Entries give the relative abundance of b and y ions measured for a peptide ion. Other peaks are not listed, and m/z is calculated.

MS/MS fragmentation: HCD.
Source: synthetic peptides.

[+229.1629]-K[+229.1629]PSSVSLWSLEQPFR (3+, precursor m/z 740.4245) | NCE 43
<peaks>
#1 (175.12, 48) (y1)
#2 (294.22, 23) (b1^2+)
#3 (322.19, 4) (y2)
#4 (342.74, 3) (b2^2+)
#5 (386.26, 21) (b3^2+)
#6 (419.24, 36) (y3)
#7 (429.78, 69) (b4^2+)
#8 (479.31, 44) (b5^2+)
#9 (522.83, 100) (b6^2+)
#10 (547.30, 31) (y4)
#11 (579.37, 42) (b7^2+)
#12 (587.43, 48) (b1)
#13 (672.41, 10) (b8^2+)
#14 (676.34, 15) (y5)
#15 (715.92, 13) (b9^2+)
#16 (771.51, 3) (b3)
#17 (789.43, 15) (y6)
#18 (876.46, 34) (y7)
#19 (957.61, 5) (b5)
#20 (1044.65, 10) (b6)
#21 (1062.54, 23) (y8)
#22 (1157.73, 4) (b7)
#23 (1175.62, 6) (y9)
#24 (1262.65, 7) (y10)
#25 (1632.84, 4) (y14)
</peaks>

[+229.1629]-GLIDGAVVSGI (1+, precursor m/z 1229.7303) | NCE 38
<peaks>
#1 (276.16, 1) (y3)
#2 (287.19, 31) (b1)
#3 (400.28, 64) (b2)
#4 (513.36, 30) (b3)
#5 (628.39, 93) (b4)
#6 (685.41, 56) (b5)
#7 (756.45, 100) (b6)
#8 (855.51, 51) (b7)
#9 (954.58, 15) (b8)
#10 (1041.61, 4) (b9)
#11 (1098.64, 2) (b10)
</peaks>

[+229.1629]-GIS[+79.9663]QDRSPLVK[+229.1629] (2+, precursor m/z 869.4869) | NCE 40
<peaks>
#1 (287.19, 34) (b1)
#2 (376.28, 100) (y1)
#3 (400.28, 21) (b2)
#4 (464.81, 18) (y6^2+)
#5 (475.34, 20) (y2)
#6 (588.43, 6) (y3)
#7 (685.48, 27) (y4)
#8 (772.51, 24) (y5)
#9 (928.61, 13) (y6)
#10 (1171.70, 5) (y8)
</peaks>

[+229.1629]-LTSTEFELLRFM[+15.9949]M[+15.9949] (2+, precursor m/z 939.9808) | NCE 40
<peaks>
#1 (166.05, 9) (y1)
#2 (343.25, 100) (b1)
#3 (444.30, 38) (b2)
#4 (531.33, 22) (b3)
#5 (632.38, 28) (b4)
#6 (710.41, 34) (b10^2+)
#7 (761.42, 95) (b5)
#8 (783.94, 15) (b11^2+)
#9 (908.49, 54) (b6)
#10 (1037.54, 66) (b7)
#11 (1150.62, 23) (b8)
#12 (1263.70, 13) (b9)
</peaks>

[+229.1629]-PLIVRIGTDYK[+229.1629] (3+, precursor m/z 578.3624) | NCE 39
<peaks>
#1 (327.22, 3) (b1)
#2 (376.28, 59) (y1)
#3 (404.78, 26) (b5^2+)
#4 (440.31, 28) (b2)
#5 (539.34, 96) (y2)
#6 (541.31, 4) (y7^2+)
#7 (553.39, 49) (b3)
#8 (590.85, 7) (y8^2+)
#9 (597.87, 100) (b9^2+)
#10 (647.39, 13) (y9^2+)
#11 (652.46, 16) (b4)
#12 (654.37, 14) (y3)
#13 (703.93, 10) (y10^2+)
#14 (812.44, 25) (y5)
#15 (925.52, 16) (y6)
</peaks>

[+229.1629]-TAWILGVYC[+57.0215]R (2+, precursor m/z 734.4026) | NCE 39
<peaks>
#1 (175.12, 81) (y1)
#2 (331.22, 80) (b1)
#3 (335.15, 16) (y2)
#4 (402.26, 93) (b2)
#5 (498.21, 18) (y3)
#6 (588.33, 100) (b3)
#7 (597.28, 7) (y4)
#8 (654.30, 35) (y5)
#9 (701.42, 74) (b4)
#10 (767.39, 37) (y6)
#11 (814.50, 27) (b5)
#12 (871.52, 62) (b6)
#13 (880.47, 28) (y7)
#14 (970.59, 26) (b7)
#15 (1066.55, 24) (y8)
#16 (1133.66, 4) (b8)
#17 (1137.59, 28) (y9)
#18 (1293.69, 6) (b9)
</peaks>

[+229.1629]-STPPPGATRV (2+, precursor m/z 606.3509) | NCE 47
<peaks>
#1 (274.19, 5) (y2)
#2 (300.68, 4) (y6^2+)
#3 (317.20, 60) (b1)
#4 (375.24, 6) (y3)
#5 (418.25, 100) (b2)
#6 (446.27, 2) (y4)
#7 (503.29, 4) (y5)
#8 (515.30, 4) (b3)
#9 (547.81, 3) (b9^2+)
#10 (600.35, 15) (y6)
#11 (697.40, 21) (y7)
#12 (766.43, 8) (b6)
#13 (794.45, 29) (y8)
#14 (837.47, 4) (b7)
#15 (895.50, 4) (y9)
</peaks>

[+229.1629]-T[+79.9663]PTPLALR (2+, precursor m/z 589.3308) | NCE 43
<peaks>
#1 (175.12, 100) (y1)
#2 (288.20, 11) (y2)
#3 (359.24, 10) (y3)
#4 (384.24, 2) (y7^2+)
#5 (411.18, 24) (b1)
#6 (472.32, 6) (y4)
#7 (569.38, 55) (y5)
#8 (609.28, 2) (b3)
#9 (670.42, 16) (y6)
#10 (767.48, 65) (y7)
#11 (819.42, 2) (b5)
</peaks>

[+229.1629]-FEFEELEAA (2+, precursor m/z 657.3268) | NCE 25
<peaks>
#1 (161.09, 24) (y2)
#2 (290.13, 5) (y3)
#3 (403.22, 1) (y4)
#4 (506.28, 4) (b2)
#5 (653.35, 9) (b3)
#6 (782.39, 20) (b4)
#7 (911.43, 100) (b5)
#8 (1024.52, 34) (b6)
#9 (1153.56, 26) (b7)
</peaks>

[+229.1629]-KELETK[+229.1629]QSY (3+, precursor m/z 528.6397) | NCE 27
<peaks>
#1 (182.08, 47) (y1)
#2 (269.11, 31) (y2)
#3 (365.22, 7) (b4^2+)
#4 (397.17, 8) (y3)
#5 (415.74, 6) (b5^2+)
#6 (428.24, 6) (y5^2+)
#7 (487.31, 89) (b2)
#8 (594.37, 100) (b6^2+)
#9 (600.39, 56) (b3)
#10 (658.40, 82) (b7^2+)
#11 (701.92, 23) (b8^2+)
#12 (729.43, 29) (b4)
#13 (754.43, 17) (y4)
#14 (855.48, 37) (y5)
</peaks>

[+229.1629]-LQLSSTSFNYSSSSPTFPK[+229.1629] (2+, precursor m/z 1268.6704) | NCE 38
<peaks>
#1 (343.25, 20) (b1)
#2 (376.28, 13) (y1)
#3 (471.31, 36) (b2)
#4 (473.33, 100) (y2)
#5 (584.40, 17) (b3)
#6 (620.40, 16) (y3)
#7 (671.43, 15) (b4)
#8 (721.44, 2) (y4)
#9 (758.46, 9) (b5)
#10 (818.50, 26) (y5)
#11 (859.51, 9) (b6)
#12 (905.53, 7) (y6)
#13 (946.54, 8) (b7)
#14 (992.56, 3) (y7)
#15 (1079.59, 3) (y8)
#16 (1093.61, 4) (b8)
#17 (1166.63, 4) (y9)
#18 (1207.65, 9) (b9)
#19 (1329.69, 1) (y10)
#20 (1370.72, 4) (b10)
#21 (1457.75, 2) (b11)
#22 (1544.78, 1) (b12)
#23 (1718.84, 1) (b14)
</peaks>

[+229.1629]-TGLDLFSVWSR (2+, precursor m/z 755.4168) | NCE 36
<peaks>
#1 (175.12, 43) (y1)
#2 (262.15, 9) (y2)
#3 (331.22, 24) (b1)
#4 (388.24, 14) (b2)
#5 (448.23, 12) (y3)
#6 (501.32, 14) (b3)
#7 (547.30, 7) (y4)
#8 (616.35, 100) (b4)
#9 (634.33, 12) (y5)
#10 (729.43, 40) (b5)
#11 (781.40, 14) (y6)
#12 (876.50, 30) (b6)
#13 (894.48, 97) (y7)
#14 (963.53, 46) (b7)
#15 (1009.51, 20) (y8)
#16 (1062.60, 32) (b8)
#17 (1122.59, 6) (y9)
#18 (1179.62, 39) (y10)
#19 (1248.68, 7) (b9)
#20 (1335.71, 20) (b10)
</peaks>

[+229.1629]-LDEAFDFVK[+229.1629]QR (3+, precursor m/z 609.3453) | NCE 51
<peaks>
#1 (175.12, 72) (y1)
#2 (303.18, 13) (y2)
#3 (343.25, 37) (b1)
#4 (453.79, 8) (y5^2+)
#5 (458.28, 100) (b2)
#6 (587.32, 80) (b3)
#7 (658.36, 51) (b4)
#8 (660.44, 5) (y3)
#9 (759.50, 2) (y4)
#10 (805.43, 8) (b5)
#11 (906.57, 6) (y5)
#12 (920.46, 42) (b6)
#13 (1021.60, 2) (y6)
#14 (1067.52, 4) (b7)
#15 (1168.67, 3) (y7)
</peaks>

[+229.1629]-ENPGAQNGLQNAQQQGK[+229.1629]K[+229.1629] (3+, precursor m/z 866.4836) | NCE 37
<peaks>
#1 (359.21, 53) (b1)
#2 (367.27, 4) (y2^2+)
#3 (376.28, 28) (y1)
#4 (395.78, 9) (y3^2+)
#5 (459.81, 10) (y4^2+)
#6 (473.26, 100) (b2)
#7 (523.84, 18) (y5^2+)
#8 (570.31, 7) (b3)
#9 (587.87, 10) (y6^2+)
#10 (623.39, 17) (y7^2+)
#11 (627.33, 25) (b4)
#12 (680.41, 19) (y8^2+)
#13 (698.37, 41) (b5)
#14 (733.53, 8) (y2)
#15 (744.44, 13) (y9^2+)
#16 (790.56, 36) (y3)
#17 (800.98, 5) (y10^2+)
#18 (826.43, 28) (b6)
#19 (829.49, 10) (y11^2+)
#20 (886.51, 7) (y12^2+)
#21 (918.61, 22) (y4)
#22 (940.47, 14) (b7)
#23 (950.54, 5) (y13^2+)
#24 (986.06, 3) (y14^2+)
#25 (997.49, 26) (b8)
#26 (1014.57, 4) (y15^2+)
#27 (1046.67, 17) (y5)
#28 (1063.10, 20) (y16^2+)
#29 (1110.57, 15) (b9)
#30 (1111.59, 16) (b17^2+)
#31 (1120.12, 6) (y17^2+)
#32 (1174.73, 11) (y6)
#33 (1238.63, 7) (b10)
#34 (1245.77, 9) (y7)
#35 (1352.68, 3) (b11)
#36 (1359.81, 9) (y8)
#37 (1487.87, 4) (y9)
</peaks>